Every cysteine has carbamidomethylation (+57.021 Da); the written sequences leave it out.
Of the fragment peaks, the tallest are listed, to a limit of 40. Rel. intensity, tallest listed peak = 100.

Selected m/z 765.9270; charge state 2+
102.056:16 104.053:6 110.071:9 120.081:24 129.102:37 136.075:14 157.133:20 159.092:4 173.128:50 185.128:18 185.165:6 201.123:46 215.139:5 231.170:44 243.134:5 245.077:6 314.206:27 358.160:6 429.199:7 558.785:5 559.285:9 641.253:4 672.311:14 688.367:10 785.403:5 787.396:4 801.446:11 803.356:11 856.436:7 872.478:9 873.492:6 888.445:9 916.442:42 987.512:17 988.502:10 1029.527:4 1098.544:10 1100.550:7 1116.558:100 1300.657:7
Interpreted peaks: 102.056 -> Imm-E; 104.053 -> Imm-M; 157.133 -> int(LA-CO); 173.128 -> a2; 185.128 -> int(LA); 201.123 -> b2; 215.139 -> int(EL-CO); 231.170 -> y2; 243.134 -> int(EL); 245.077 -> int(DE); 314.206 -> b3; 358.160 -> int(DEL); 429.199 -> int(LADE); 558.785 -> b10++; 688.367 -> b6; 801.446 -> b7; 872.478 -> b8; 987.512 -> b9; 1098.544 -> b10-H2O; 1116.558 -> b10; 1300.657 -> b12
Best candidate: SILMKDLADELALV
How sure: high, 99%
Competing matches: n/a
Mods: none
Molecular formula: C68H119N15O22S
Error: +1.3 ppm
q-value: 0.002
From protein: L-lactate dehydrogenase A chain (Ldha, P06151)
Species: Mus musculus
Measured neutral mass: 1529.839 Da

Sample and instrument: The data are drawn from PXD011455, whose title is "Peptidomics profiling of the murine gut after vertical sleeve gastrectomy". The sample was obtained from Mus musculus. Recorded for this sample: extract: 80% acetonitrile supernatant, HLB solid phase extraction, reduced and alkylated peptides. The workflow contained no protease digestion step. The instrument in this experiment was Q Exactive.